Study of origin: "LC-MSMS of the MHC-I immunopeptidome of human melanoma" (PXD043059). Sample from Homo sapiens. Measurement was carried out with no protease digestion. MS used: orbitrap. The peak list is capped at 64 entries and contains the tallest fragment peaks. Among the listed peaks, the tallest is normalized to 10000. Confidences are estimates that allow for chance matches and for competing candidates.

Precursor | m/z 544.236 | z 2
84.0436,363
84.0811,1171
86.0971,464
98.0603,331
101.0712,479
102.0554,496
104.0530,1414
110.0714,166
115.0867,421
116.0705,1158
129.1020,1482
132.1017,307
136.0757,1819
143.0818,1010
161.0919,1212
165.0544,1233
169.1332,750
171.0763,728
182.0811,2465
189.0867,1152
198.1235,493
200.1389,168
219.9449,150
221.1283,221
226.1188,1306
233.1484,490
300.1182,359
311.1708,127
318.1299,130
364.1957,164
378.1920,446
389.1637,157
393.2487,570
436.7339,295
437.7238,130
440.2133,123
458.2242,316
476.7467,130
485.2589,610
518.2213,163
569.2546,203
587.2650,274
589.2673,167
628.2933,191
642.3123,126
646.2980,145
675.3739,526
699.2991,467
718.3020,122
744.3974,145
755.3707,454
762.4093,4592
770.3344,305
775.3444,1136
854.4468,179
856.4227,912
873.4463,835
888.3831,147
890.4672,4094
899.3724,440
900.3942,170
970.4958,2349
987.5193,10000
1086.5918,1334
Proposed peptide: STEAKEEMY
Probability correct: 99%
PTMs: none
Theoretical neutral mass: 1086.4539 Da
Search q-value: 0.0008
Protein match: Maspardin (SPG21, Q9NZD8)
Position in protein: 231-239
Species: Homo sapiens
Measured neutral mass: 1086.457 Da
What each peak is: 182.08 (y1 +Y), 699.30 (y5), 770.33 (y6 +A), 899.37 (y7 +E), 189.09 (b2 +ST), 318.13 (b3 +E), 389.16 (b4 +A), 646.30 (b6 +KE), 775.34 (b7 +E), 171.08 (b2-H2O), 300.12 (b3-H2O), 628.29 (b6-H2O), 888.38 (b8-H2O), 161.09 (a2), 458.22 (int(EAKE)), 84.04 (Imm-E-H2O), 84.08 (Imm-K-NH3), 102.06 (Imm-E), 104.05 (Imm-M), 136.08 (Imm-Y)